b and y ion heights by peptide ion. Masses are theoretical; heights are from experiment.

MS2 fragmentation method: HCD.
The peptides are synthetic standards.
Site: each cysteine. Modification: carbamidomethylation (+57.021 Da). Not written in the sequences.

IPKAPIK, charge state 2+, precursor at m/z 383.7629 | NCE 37
147.113[47] "y1"
211.144[23] "b2"
260.197[14] "y2"
278.694[2] "y5^2+"
327.221[29] "y6^2+"
339.239[9] "b3"
357.250[100] "y3"
410.276[19] "b4"
428.287[62] "y4"
507.329[11] "b5"
556.382[31] "y5"
653.434[29] "y6"

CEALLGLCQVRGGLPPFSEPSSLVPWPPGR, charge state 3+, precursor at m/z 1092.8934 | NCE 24
290.081[4] "b2"
361.118[12] "b3"
426.246[20] "y4"
474.202[12] "b4"
587.286[8] "b5"
596.827[4] "y11^2+"
707.850[4] "b13^2+"
709.378[40] "y6"
764.392[8] "b14^2+"
875.452[100] "y16^2+"
1043.016[4] "b19^2+"
1067.066[4] "y20^2+"
1116.600[4] "y21^2+"
1192.647[24] "y11"
1260.644[8] "y23^2+"
1284.651[12] "b24^2+"
1345.697[28] "y25^2+"
1402.239[12] "y26^2+"
1527.777[44] "b14"
1749.896[4] "y16"

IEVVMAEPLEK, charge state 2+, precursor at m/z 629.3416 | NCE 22
147.113[4] "y1"
243.134[100] "b2"
276.155[2] "y2"
342.202[65] "b3"
409.210[3] "y7^2+"
441.271[29] "b4"
458.744[2] "y8^2+"
486.292[22] "y4"
508.278[14] "y9^2+"
572.311[12] "b5"
572.800[4] "y10^2+"
615.335[21] "y5"
643.348[8] "b6"
686.372[48] "y6"
772.391[7] "b7"
817.412[89] "y7"
916.481[68] "y8"
1015.549[67] "y9"
1111.570[2] "b10"
1144.592[6] "y10"

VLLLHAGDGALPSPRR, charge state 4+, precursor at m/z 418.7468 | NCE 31
175.119[11] "y1"
213.160[11] "b2"
306.682[20] "y5^2+"
363.224[5] "y6^2+"
411.886[100] "y12^3+"
427.254[48] "y8^2+"
428.273[6] "y3"
449.581[14] "y13^3+"
484.767[4] "y9^2+"
487.276[9] "y14^3+"
513.278[47] "y10^2+"
515.305[4] "y4"
524.970[7] "y15^3+"
548.797[98] "y11^2+"
612.358[25] "y5"
617.326[45] "y12^2+"
673.868[17] "y13^2+"
853.500[4] "y8"

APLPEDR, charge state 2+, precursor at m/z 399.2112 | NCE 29
169.097[31] "b2"
175.119[12] "y1"
258.624[13] "y4^2+"
282.181[4] "b3"
290.146[11] "y2"
315.166[2] "y5^2+"
363.693[5] "y6^2+"
419.188[3] "y3"
516.241[100] "y4"
629.325[25] "y5"
726.378[6] "y6"

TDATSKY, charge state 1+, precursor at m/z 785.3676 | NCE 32
217.082[66] "b2"
288.119[100] "b3"
310.176[97] "y2"
389.167[50] "b4"
397.208[66] "y3"
476.199[20] "b5"
498.256[27] "y4"
569.293[48] "y5"
604.294[16] "b6"
684.320[9] "y6"

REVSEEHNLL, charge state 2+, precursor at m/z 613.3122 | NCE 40
132.102[1] "y1"
245.186[2] "y2"
286.151[2] "b2"
385.219[3] "b3"
434.201[49] "b7^2+"
472.251[4] "b4"
491.223[31] "b8^2+"
547.765[2] "b9^2+"
601.294[27] "b5"
730.337[100] "b6"
867.396[10] "b7"
981.438[2] "b8"